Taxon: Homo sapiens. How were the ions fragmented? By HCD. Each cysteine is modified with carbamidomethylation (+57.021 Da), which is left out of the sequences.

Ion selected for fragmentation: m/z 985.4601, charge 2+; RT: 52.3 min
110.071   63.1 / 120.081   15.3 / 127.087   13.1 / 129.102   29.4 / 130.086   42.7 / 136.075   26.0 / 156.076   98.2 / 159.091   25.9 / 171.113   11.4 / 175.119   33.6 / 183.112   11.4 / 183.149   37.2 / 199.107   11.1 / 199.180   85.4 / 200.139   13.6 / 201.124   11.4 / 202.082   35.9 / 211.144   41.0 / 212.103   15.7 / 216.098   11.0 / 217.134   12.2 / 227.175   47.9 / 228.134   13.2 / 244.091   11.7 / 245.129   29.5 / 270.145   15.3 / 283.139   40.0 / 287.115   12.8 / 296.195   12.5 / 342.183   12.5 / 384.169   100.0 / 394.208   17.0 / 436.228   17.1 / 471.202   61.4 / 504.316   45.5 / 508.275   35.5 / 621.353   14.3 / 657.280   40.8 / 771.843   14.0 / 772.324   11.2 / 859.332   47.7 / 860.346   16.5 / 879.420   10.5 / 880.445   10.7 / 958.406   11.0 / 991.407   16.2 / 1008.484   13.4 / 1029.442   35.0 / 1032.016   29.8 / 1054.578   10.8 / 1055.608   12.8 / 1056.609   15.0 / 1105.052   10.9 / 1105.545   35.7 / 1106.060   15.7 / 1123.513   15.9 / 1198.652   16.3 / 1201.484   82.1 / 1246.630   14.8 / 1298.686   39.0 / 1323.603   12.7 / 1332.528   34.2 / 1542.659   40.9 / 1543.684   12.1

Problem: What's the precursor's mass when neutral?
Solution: That works out to 1968.906 Da: (m/z − 1.00728) × 2.

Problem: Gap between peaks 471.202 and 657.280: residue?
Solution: It works out to 186.078, which fits tryptophan (W) (residue mass 186.079).

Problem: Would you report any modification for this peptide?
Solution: No reportable modification.

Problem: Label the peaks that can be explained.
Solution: 156.076 y1 +H, 287.115 y2 +M, 384.169 y3 +P, 471.202 y4 +S, 657.280 y5 +W, 859.332 y7 +SD, 958.406 y8 +V, 1029.442 y9 +A, 1201.484 y11 +GD, 1332.528 y12 +M, 1542.659 y14 +PL, 771.843 y14++, 227.175 b2 +LL, 296.195 b3-H2O, 508.275 b5-NH3, 621.353 b6-NH3, 199.180 a2, 171.113 int. AV, 183.112 int. LS-H2O, 183.149 int. PL-CO, 201.124 int. LS, 202.082 int. SN, 211.144 int. PL, 212.103 int. NP, 244.091 int. GDA, 245.129 int. LM, 342.183 int. PLM, 110.071 H immonium, 159.091 W immonium

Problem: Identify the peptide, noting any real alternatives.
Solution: {"LLSNPLMGDAVSDWSPMH": 0.99}

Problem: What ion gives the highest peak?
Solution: Ion: y3. m/z: 384.169. Corresponds to the last 3 residues (PMH), charge 1+.

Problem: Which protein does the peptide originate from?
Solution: Ankyrin repeat and SOCS box protein 9 (ASB9, Q96DX5), residues 24 to 41.

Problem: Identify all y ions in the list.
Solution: y1, y2, y3, y4, y5, y7, y8, y9, y11, y12 and y14.